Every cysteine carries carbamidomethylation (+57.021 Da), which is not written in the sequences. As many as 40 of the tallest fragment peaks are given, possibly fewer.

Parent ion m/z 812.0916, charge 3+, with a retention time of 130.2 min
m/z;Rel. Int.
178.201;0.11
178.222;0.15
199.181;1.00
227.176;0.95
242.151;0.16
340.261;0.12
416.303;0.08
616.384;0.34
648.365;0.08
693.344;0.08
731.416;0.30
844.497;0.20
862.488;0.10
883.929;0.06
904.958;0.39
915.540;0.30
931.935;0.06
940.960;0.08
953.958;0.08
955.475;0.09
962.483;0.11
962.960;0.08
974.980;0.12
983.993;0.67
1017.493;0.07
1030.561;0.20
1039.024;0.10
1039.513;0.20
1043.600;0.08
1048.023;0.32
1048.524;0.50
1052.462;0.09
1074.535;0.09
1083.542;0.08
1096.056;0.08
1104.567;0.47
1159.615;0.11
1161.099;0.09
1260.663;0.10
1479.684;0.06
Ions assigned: -
Matches: no peptide assigned

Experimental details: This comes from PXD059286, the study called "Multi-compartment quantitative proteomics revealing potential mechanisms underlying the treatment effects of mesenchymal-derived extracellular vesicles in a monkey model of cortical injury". The biological material was derived from Macaca mulatta. Experimental condition: material: depleted plasma; health: cortical injury of primary motor cortex; time: 14 days after injury (before second infusion). The protease used was trypsin. Spectra were acquired by HCD fragmentation; the instrument was Orbitrap Fusion Lumos.